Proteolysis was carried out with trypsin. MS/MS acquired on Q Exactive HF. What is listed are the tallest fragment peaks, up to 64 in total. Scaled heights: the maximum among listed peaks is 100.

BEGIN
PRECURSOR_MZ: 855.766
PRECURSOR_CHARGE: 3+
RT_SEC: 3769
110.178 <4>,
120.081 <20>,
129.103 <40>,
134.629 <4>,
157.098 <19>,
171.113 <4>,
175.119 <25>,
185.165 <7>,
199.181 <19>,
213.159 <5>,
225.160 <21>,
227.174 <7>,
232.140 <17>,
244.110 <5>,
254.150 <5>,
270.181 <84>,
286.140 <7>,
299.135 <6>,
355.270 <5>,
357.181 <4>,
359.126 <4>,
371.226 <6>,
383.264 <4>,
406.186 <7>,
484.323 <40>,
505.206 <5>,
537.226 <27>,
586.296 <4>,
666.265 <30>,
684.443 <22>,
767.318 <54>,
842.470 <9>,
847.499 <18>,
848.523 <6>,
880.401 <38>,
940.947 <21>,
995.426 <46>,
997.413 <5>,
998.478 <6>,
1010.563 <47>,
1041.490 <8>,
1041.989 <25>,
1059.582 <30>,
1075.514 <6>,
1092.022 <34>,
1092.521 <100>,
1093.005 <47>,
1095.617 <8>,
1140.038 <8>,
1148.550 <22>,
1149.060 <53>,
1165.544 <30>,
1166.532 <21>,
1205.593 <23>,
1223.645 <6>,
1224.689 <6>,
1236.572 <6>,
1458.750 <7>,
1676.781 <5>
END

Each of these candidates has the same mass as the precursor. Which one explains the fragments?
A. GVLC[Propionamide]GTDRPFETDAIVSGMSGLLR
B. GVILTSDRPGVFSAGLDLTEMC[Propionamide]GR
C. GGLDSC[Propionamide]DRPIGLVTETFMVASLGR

GVILTSDRPGVFSAGLDLTEMC[Propionamide]GR, labeled B.

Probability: 0.90
Peak labels:
| m/z | ion |
|---|---|
| 175.12 | y1 |
| 232.14 | y2 |
| 406.19 | y3 |
| 537.23 | y4 |
| 666.27 | y5 |
| 767.32 | y6 |
| 880.40 | y7 |
| 995.43 | y8 |
| 1165.54 | y10 |
| 1236.57 | y11 |
| 1041.49 | y19++ |
| 1092.02 | y20++ |
| 1148.55 | y21++ |
| 157.10 | b2 |
| 270.18 | b3 |
| 383.26 | b4 |
| 842.47 | b8 |
| 1095.62 | b11 |
| 1140.04 | y21-NH3++ |
| 1224.69 | b12-H2O |
| 129.10 | a2 |
| 355.27 | a4 |
| 171.11 | int(GL) |
| 185.17 | int(VI-CO) |
| 199.18 | int(IL-CO) |
| 213.16 | int(VI) |
| 227.17 | int(IL) |
| 254.15 | int(PGV) |
| 286.14 | int(GLD) |
| 120.08 | F immonium |
| 1149.06 | y21++ 13C |